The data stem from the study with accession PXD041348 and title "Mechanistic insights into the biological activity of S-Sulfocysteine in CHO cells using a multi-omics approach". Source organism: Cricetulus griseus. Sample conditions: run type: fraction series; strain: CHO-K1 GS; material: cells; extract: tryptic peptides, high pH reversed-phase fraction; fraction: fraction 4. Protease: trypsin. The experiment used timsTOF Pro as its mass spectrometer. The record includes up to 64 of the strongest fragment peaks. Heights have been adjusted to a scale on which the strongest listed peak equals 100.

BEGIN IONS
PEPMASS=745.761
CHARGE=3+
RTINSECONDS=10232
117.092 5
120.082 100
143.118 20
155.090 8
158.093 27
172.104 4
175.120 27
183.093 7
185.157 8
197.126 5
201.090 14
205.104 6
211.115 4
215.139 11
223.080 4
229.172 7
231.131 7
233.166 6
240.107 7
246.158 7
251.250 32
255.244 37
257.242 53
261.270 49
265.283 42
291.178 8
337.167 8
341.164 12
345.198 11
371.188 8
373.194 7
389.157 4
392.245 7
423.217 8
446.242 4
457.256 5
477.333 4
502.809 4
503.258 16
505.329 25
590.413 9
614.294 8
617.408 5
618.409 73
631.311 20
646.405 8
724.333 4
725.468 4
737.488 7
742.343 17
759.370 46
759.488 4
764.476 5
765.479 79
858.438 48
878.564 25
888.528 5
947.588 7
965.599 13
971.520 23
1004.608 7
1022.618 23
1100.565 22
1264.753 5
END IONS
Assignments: y1 = 175.120, y2 = 246.158, y4 = 446.242, y5 = 503.258, y6 = 631.311, y7 = 759.370, y8 = 858.438, y9 = 971.520, y10 = 1100.565, b1 = 392.245, b2 = 505.329, b3 = 618.409, b4 = 765.479, b5 = 878.564, b6 = 965.599, b7 = 1022.618, b9 = 1264.753, y1-17 = 158.093, y6-17 = 614.294, y7-17 = 742.343, y7-18(2+) = 371.188, b6-18 = 947.588, b7-18 = 1004.608, a2 = 477.333, a3 = 590.413, a4 = 737.488, immonium F = 120.082
Call: [TMTpro]-SLLFLSGLELVQQGAEAR
Posterior probability: 0.99
PTMs: a TMTpro tag on the N-terminus
Formula: C94[13C]7H168N24[15N]2O30
Calculated mass: 2234.2595 Da
Share of listed intensity explained: 60%
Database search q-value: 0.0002
Measured neutral mass: 2234.261 Da